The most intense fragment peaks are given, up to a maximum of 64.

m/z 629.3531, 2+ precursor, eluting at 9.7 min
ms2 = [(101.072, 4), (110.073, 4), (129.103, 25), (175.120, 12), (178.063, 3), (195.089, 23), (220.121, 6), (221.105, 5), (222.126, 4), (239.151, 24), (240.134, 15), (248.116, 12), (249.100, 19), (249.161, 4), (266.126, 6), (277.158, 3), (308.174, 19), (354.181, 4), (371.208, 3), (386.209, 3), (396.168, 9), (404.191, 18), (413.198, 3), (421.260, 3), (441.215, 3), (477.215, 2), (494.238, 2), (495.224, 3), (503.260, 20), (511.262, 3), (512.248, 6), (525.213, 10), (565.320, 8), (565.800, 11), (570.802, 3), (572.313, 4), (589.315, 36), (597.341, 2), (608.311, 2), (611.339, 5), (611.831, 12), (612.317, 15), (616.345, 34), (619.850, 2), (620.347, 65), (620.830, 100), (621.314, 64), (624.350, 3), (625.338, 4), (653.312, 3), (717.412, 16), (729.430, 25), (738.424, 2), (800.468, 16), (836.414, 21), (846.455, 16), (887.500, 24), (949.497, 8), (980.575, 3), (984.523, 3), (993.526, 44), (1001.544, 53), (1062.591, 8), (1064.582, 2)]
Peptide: QKNSAIIVGGDR
Assignment confidence: 99%
PTMs: none; Formula: C52H92N18O18; Calculated monoisotopic mass: 1256.6837 Da; Precursor mass error: +6.3 ppm; Bond coverage: 9 of 11; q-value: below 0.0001; Residues whose order the peaks leave open: G9-D11
Labelled peaks: 175.12 y1 | 404.19 y4 | 503.26 y5 | 616.35 y6 | 729.43 y7 | 800.47 y8 | 887.50 y9 | 1001.54 y10 | 565.32 y11^2 | 371.21 b3 | 984.52 y10-17 | 239.15 b2-18 | 240.13 b2-17 | 354.18 b3-17 | 441.22 b4-17 | 511.26 b5-18 | 512.25 b5-17 | 624.35 b6-18 | 625.34 b6-17 | 738.42 b7-17 | 101.07 a1 | 620.35 precursor-18^2
Probably mixed in: QHFEKPSVMR [z=2] - 266.13 b2 | 413.20 b3 | 589.32 y5 | 717.41 y6 | 846.46 y7 | 993.53 y8

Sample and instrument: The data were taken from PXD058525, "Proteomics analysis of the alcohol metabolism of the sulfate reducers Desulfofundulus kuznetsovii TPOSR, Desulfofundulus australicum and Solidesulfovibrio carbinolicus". Experimental condition: material: cells; genotype: wild type; treatment: electron donor: ethanol; dose: 20 mM; medium: sulfate basal medium with cobalt and vitamin B12; time: mid-exponential phase. The protease here was trypsin. The fragmentation method was HCD, and the measurements were made on Orbitrap Exploris 480.